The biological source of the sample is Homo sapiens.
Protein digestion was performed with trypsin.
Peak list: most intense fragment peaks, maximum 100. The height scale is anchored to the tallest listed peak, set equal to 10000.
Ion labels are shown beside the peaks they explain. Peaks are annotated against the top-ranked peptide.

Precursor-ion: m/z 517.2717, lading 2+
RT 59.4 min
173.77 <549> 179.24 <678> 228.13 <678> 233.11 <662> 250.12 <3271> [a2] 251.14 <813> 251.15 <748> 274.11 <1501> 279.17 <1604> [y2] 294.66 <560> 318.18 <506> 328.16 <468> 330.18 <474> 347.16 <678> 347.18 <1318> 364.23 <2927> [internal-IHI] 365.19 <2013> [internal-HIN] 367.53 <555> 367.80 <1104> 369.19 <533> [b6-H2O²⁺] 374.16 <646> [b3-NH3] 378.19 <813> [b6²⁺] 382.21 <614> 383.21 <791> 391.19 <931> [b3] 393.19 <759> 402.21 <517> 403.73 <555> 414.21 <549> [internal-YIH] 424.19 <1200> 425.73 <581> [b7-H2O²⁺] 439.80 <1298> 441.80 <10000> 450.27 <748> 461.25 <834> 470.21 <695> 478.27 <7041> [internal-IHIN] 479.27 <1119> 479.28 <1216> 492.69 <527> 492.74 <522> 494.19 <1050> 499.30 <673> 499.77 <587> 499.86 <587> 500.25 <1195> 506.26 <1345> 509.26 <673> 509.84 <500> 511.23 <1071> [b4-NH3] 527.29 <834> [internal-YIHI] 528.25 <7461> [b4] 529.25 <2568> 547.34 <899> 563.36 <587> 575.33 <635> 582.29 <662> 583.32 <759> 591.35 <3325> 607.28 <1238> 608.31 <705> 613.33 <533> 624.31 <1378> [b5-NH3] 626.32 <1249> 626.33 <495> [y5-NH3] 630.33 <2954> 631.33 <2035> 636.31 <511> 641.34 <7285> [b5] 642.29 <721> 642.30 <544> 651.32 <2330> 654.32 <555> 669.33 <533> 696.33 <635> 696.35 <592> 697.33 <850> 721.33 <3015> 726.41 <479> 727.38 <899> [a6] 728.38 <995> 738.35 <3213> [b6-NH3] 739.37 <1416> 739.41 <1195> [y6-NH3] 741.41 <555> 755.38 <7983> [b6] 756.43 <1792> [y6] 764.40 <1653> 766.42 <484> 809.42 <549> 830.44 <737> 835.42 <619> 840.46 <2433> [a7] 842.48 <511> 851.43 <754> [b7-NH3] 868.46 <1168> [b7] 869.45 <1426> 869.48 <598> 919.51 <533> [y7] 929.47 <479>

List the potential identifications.
#1 NYIHINLF, secure, 99%

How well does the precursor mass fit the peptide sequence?
Calculated m/z: 517.2769; error: -10.1 ppm.

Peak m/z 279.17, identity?
That's y2 at m/z 279.17, in other words the last 2 residues (LF), charge 1+.

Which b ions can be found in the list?
b3, b4, b5, b6 and b7.

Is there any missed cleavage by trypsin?
No.